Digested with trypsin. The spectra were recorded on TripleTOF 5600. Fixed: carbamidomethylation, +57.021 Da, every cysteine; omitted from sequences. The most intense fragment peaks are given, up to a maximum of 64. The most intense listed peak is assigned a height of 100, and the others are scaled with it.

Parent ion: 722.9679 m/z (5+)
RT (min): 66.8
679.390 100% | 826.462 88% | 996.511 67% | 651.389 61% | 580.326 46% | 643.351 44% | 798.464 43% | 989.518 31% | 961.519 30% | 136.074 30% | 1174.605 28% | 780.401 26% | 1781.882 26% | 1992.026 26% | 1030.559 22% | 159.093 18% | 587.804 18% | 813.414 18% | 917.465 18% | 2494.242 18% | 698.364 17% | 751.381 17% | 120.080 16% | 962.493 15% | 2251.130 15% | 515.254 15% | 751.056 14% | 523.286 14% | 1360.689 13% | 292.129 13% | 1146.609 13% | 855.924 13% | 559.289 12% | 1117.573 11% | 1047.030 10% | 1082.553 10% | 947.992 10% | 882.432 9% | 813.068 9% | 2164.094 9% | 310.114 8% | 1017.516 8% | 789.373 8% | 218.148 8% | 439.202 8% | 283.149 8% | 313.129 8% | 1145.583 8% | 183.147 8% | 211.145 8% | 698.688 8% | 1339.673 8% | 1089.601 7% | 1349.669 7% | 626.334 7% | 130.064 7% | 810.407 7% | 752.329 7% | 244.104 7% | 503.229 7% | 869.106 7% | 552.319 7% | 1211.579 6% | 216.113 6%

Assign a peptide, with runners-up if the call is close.
RTPPAGVFYQGWSATPIANGSLGHDIHHPRGDAK
ID confidence: secure

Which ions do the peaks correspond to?
120.080 is immonium F; 136.074 is immonium Y; 159.093 is immonium W; 211.145 is internal PI; 218.148 is y2; 292.129 is internal YQ; 310.114 is internal GHD; 559.289 is b10^2+; 580.326 is b6; 587.804 is b11^2+; 626.334 is y6-17; 643.351 is y6; 679.390 is b7; 698.364 is y20^3+; 751.056 is y22^3+; 780.401 is y7; 798.464 is a8; 810.407 is b15^2+; 813.068 is y23^3+; 826.462 is b8; 855.924 is y16^2+; 882.432 is y17-18^2+; 917.465 is y8; 947.992 is y18^2+; 989.518 is b9; 996.511 is y19^2+; 1030.559 is y9; 1047.030 is y20^2+; 1082.553 is y21^2+; 1117.573 is b10; 1145.583 is y10; 1146.609 is a11; 1174.605 is b11; 1339.673 is y12; 1360.689 is b12; 1781.882 is y17; 1992.026 is y19; 2164.094 is y21; 2251.130 is y22; 2494.242 is y24

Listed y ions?
y2, y6, y7, y8, y9, y10, y12, y16, y17, y18, y19, y20, y21, y22, y23 and y24.

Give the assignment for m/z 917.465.
At m/z 917.465: y8, corresponding to the last 8 residues (HHPRGDAK), charge 1+.